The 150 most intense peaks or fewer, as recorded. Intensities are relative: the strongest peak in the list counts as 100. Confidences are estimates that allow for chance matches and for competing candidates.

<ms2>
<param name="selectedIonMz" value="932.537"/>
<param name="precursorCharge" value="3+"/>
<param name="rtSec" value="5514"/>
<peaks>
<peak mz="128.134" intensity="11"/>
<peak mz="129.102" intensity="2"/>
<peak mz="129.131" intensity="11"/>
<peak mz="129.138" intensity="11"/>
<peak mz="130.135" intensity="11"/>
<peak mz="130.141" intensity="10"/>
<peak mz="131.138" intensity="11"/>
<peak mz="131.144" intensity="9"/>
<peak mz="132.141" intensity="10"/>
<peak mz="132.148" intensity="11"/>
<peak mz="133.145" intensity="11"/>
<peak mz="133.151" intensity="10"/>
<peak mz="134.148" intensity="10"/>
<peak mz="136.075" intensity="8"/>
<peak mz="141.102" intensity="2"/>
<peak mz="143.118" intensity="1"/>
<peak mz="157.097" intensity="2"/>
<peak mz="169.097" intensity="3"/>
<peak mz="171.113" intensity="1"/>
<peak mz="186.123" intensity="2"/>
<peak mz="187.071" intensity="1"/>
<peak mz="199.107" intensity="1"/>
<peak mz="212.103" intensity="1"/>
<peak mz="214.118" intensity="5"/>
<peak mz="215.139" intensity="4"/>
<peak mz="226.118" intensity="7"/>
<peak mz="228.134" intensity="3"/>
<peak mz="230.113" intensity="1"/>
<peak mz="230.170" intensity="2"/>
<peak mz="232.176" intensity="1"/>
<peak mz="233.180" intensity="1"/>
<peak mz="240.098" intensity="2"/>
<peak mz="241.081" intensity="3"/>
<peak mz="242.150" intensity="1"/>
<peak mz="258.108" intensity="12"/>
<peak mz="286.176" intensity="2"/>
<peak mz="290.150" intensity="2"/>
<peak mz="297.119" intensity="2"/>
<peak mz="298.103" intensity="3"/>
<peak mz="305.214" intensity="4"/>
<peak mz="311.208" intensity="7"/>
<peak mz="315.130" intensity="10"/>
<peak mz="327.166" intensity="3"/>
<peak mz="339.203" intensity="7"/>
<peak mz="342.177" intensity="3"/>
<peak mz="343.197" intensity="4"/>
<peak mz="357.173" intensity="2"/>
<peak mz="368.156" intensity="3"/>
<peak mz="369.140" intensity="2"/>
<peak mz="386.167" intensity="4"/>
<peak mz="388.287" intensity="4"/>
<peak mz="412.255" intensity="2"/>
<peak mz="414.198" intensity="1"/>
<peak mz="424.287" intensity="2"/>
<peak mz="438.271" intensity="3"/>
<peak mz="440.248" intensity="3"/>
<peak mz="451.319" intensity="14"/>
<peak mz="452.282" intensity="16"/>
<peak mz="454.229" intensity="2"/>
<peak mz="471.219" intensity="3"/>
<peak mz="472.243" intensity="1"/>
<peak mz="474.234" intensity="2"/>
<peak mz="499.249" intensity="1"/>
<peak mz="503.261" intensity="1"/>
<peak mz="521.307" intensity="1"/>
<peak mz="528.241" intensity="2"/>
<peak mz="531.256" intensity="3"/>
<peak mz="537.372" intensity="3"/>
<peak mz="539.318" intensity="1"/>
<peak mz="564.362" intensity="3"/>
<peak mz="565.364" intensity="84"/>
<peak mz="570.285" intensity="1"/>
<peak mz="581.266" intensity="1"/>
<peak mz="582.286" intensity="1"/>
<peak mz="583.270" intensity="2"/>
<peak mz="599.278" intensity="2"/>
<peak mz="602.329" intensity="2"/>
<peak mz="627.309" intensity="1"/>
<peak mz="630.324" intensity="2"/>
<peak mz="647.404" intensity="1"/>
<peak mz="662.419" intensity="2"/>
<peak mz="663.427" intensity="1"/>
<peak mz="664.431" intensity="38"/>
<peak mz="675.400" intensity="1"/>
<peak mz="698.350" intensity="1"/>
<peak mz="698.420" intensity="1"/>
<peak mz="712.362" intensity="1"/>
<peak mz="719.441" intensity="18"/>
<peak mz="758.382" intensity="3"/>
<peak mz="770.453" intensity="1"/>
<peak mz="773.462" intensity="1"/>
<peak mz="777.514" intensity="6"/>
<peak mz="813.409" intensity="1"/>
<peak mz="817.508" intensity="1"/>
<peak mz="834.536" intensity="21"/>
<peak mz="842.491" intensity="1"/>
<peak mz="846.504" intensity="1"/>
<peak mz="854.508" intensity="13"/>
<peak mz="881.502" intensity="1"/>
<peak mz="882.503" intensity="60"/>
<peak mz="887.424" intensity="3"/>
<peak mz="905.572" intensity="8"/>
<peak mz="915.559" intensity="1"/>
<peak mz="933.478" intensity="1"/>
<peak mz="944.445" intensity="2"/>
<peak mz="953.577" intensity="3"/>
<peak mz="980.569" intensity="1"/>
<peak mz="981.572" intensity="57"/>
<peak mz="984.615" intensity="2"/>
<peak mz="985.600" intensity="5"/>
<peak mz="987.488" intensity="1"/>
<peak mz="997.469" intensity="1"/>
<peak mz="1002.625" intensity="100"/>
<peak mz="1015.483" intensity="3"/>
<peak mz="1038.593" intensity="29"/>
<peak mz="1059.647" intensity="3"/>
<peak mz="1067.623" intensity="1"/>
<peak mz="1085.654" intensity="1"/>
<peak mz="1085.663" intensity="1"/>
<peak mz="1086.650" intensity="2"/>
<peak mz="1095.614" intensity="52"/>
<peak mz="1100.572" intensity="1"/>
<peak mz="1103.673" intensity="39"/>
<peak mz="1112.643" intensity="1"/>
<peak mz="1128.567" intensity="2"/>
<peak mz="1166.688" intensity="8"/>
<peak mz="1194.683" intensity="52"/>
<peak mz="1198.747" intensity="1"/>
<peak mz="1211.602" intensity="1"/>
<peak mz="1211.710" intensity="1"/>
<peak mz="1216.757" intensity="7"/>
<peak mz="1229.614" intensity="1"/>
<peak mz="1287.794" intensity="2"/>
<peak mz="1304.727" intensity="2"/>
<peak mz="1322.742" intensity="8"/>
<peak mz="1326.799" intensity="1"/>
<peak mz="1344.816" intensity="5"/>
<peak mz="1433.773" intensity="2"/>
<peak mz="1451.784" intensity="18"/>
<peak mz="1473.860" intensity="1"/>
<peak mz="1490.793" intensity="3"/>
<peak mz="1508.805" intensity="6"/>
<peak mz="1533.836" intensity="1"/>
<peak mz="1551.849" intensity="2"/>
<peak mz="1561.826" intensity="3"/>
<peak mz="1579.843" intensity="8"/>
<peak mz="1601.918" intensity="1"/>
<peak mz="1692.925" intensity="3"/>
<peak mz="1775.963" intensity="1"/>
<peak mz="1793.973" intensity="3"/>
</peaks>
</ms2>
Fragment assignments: tag reporter 128.134 | int(VG-CO) 129.102 | tag reporter 129.131 | tag reporter 129.138 | tag reporter 130.135 | tag reporter 130.141 | tag reporter 131.138 | tag reporter 131.144 | tag reporter 132.141 | tag reporter 132.148 | tag reporter 133.145 | tag reporter 133.151 | tag reporter 134.148 | Imm-Y 136.075 | int(PA-CO) 141.102 | int(GI-CO) 143.118 | int(VG) 157.097 | int(PA) 169.097 | int(GI) 171.113 | int(VN-CO) 186.123 | int(EG) 187.071 | int(TP) 199.107 | int(VN) 214.118 | int(IT) 215.139 | int(PAG) 226.118 | int(VQ) 228.134 | int(QE-CO) 230.113 | int(QE-H2O) 240.098 | int(GAI) 242.150 | int(QE) 258.108 | int(AIT) 286.176 | int(QEG-H2O) 297.119 | intact tag 305.214 | int(QEG) 315.130 | int(TPAG) 327.166 | int(PAGI) 339.203 | int(GGVQ) 342.177 | int(GAIT) 343.197 | int(QEGA) 386.167 | int(GVQE) 414.198 | a1 424.287 | int(PAGIV) 438.271 | y1 451.319 | b1 452.282 | int(PGYVG) 474.234 | int(PGYVGG) 531.256 | a2 537.372 | b2 565.364 | y3-NH3 647.404 | b3 662.419 | y3 664.431 | b4 719.441 | y4 777.514 | y5-NH3 817.508 | y5 834.536 | a5 854.508 | b5 882.503 | y6 905.572 | a6 953.577 | b6 981.572 | y7-NH3 985.600 | y7 1002.625 | b7 1038.593 | a8 1067.623 | y8-H2O 1085.663 | y8-NH3 1086.650 | b8 1095.614 | y8 1103.673 | a9 1166.688 | b9 1194.683 | y9-H2O 1198.747 | y9 1216.757 | y10 1287.794 | b10-H2O 1304.727 | b10 1322.742 | y11-H2O 1326.799 | y11 1344.816 | b11-H2O 1433.773 | b11 1451.784 | y12 1473.860 | b12-H2O 1490.793 | b12 1508.805 | a13 1551.849 | b13-H2O 1561.826 | b13 1579.843 | y13 1601.918 | b14 1692.925 | b15-H2O 1775.963 | b15 1793.973
Likeliest peptide: [+304.2071]-FLPGYVGGVQEGAITPAGIVNK[+304.2071] (near certain)
Modifications: a TMTpro tag on the N-terminus and a TMTpro tag on K22
Calculated mass: 2794.5878 Da
Matched intensity: 91%
Bonds covered: 20 of 21
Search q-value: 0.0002
Source protein: 7-dehydrocholesterol reductase (Dhcr7, Q9Z2Z8)
Taxon: Rattus norvegicus
Measured neutral mass: 2794.589 Da

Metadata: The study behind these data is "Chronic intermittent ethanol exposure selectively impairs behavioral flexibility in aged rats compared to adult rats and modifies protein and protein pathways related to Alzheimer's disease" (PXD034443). Sample source (organism): Rattus norvegicus. Sample details: material: hippocampus; time: aged (70 weeks old at start); tmt mix: ethanol gavage and water gavage rats; fraction: 16. The protease here was trypsin. Data acquired on Q Exactive HF.